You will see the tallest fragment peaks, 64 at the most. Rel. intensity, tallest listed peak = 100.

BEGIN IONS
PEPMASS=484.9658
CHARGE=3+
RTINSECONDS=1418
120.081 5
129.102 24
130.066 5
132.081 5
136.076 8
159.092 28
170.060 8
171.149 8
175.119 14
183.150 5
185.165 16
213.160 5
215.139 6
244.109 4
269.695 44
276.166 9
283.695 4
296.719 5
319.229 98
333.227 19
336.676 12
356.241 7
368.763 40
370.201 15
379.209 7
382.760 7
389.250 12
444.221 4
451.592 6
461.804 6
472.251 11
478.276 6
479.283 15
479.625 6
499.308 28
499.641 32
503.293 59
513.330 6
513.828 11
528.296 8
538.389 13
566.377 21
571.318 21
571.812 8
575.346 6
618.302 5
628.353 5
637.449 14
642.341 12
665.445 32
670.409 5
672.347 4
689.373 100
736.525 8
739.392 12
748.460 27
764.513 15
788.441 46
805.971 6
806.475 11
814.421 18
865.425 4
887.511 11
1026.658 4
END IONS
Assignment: ARKPIVVWNITR
Assignment confidence: firm, 99%
Share of listed intensity explained: 43%
Bonds covered: 8 of 11
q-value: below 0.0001
Protein: Pre-heme d1 synthase (Amuc_0791, B2UQ90)
Location: 44-55
Neutral mass: 1451.876 Da
Residues the ladder does not order: A1-K3, P4-I5
Annotated peaks: 689.373 is y5, 503.293 is y4, 788.441 is y6, 665.445 is b6, 159.092 is immonium W, 566.377 is b5, 333.227 is b6 2+, 185.165 is IV-CO internal, 764.513 is b7, 175.119 is y1, 637.449 is a6, 389.250 is y3, 336.676 is y5-NH3 2+, 887.511 is y7, 276.166 is y2, 382.760 is b7 2+, 356.241 is b3, 215.139 is IT internal, 213.160 is IV internal, 283.695 is b5 2+, 672.347 is y5-NH3

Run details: organism=Akkermansia muciniphila ATCC BAA-835. The sample: strain: MucT (ATCC BAA-835); material: cells; medium: basal medium; treatment: vehicle control; time: 12 h. Enzyme: trypsin. Which instrument and fragmentation? Orbitrap Exploris 480 and HCD.